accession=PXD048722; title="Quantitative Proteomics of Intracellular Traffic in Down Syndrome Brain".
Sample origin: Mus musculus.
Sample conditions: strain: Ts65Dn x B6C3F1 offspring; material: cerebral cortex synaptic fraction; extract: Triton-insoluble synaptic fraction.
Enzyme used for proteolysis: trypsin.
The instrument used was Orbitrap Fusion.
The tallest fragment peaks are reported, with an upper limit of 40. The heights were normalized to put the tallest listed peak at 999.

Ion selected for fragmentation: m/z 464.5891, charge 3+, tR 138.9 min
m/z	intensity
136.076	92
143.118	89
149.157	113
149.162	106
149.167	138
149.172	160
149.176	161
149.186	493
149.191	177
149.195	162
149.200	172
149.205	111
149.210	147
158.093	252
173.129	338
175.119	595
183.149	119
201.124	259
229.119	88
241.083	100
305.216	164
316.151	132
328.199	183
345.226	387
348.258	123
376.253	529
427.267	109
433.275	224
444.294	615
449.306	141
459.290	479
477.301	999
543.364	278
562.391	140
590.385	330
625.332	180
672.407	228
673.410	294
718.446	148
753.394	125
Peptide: SIDLPIQSSLYR, 0.70
Peak annotations: {"175.12": "y1 +R", "625.33": "y5", "753.39": "y6 +Q", "201.12": "b2 +SI", "316.15": "b3 +D", "158.09": "y1-NH3", "173.13": "a2", "136.08": "Imm-Y"}